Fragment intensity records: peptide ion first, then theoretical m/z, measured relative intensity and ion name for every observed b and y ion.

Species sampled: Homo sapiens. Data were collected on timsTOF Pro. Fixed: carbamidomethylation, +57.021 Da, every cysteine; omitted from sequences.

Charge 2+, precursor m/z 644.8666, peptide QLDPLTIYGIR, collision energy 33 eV
345.224	57 <y3>
508.288	26 <y4>
621.372	100 <y5>
722.420	32 <y6>
835.504	26 <y7>
932.556	98 <y8>
1047.583	21 <y9>

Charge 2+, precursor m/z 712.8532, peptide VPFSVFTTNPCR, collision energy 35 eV
344.197	53 <b3>
431.229	87 <b4>
432.202	61 <y3>
546.245	34 <y4>
647.293	52 <y5>
677.366	23 <b6>
748.341	69 <y6>
778.413	24 <b7>
895.409	100 <y7>
994.477	39 <y8>
1081.510	26 <y9>
1228.578	10 <y10>

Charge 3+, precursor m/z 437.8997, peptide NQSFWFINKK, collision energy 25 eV
275.208	62 <y2>
325.205	100 <y5^2>
389.251	56 <y3>
418.245	66 <y6^2>
502.335	39 <y4>
535.295	27 <y8^2>
649.403	56 <y5>
663.289	25 <b5>
835.482	89 <y6>

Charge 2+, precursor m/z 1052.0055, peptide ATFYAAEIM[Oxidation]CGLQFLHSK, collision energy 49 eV
234.145	49 <y2>
320.160	7 <b3>
371.204	31 <y3>
483.224	47 <b4>
484.288	18 <y4>
554.261	100 <b5>
625.298	16 <b6>
631.356	51 <y5>
754.341	52 <b7>
759.415	25 <y6>
867.425	56 <b8>
872.499	25 <y7>
929.520	13 <y8>
1089.551	29 <y9>
1236.586	27 <y10>
1349.670	19 <y11>
1478.713	36 <y12>
1549.750	43 <y13>
1620.787	7 <y14>